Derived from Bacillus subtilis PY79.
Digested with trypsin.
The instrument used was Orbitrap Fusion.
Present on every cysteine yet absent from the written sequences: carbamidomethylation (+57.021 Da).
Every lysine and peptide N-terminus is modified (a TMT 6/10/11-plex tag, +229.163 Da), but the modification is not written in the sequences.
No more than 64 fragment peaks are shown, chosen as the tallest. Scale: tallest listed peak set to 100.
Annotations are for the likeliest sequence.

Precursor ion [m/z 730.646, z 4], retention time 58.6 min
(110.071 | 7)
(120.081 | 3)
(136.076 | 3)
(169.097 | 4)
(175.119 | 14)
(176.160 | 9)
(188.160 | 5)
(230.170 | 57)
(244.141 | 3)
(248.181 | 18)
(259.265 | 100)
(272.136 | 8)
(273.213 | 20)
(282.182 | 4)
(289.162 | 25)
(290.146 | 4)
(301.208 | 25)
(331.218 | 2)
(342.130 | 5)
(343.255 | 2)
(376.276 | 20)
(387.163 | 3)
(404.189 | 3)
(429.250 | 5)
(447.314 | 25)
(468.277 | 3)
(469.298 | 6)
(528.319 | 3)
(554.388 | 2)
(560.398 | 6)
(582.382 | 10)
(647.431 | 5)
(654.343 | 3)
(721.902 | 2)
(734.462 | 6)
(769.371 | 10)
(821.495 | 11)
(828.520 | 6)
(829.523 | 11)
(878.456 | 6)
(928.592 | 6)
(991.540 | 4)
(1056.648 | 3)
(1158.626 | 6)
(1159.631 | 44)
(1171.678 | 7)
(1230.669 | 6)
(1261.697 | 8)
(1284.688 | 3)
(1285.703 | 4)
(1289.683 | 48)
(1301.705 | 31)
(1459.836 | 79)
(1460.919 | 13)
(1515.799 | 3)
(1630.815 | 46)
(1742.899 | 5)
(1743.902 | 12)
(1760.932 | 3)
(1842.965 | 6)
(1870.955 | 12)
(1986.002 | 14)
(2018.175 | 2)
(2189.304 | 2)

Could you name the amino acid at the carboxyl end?
Lysine, K.

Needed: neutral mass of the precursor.
The value is 2918.555 Da, the product of (m/z − 1.00728) and 4.

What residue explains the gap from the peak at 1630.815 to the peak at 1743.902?
A difference of 113.087 is observed; it matches leucine or isoleucine (L/I), residue mass 113.084.

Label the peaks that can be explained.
{"230.170": "tag ion", "1289.683": "b7", "1630.815": "b10", "447.314": "y2", "376.276": "y1", "1986.002": "b13", "1743.902": "b11", "821.495": "y6", "769.371": "b5", "1261.697": "a7", "110.071": "imm(H)", "734.462": "y5", "560.398": "y3", "647.431": "y4", "342.130": "internal PED", "1515.799": "b9", "468.277": "b2", "654.343": "b4", "136.076": "imm(Y)", "331.218": "b1"}

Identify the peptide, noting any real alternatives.
  THADDYKPEDLQNISSSIAK [confident]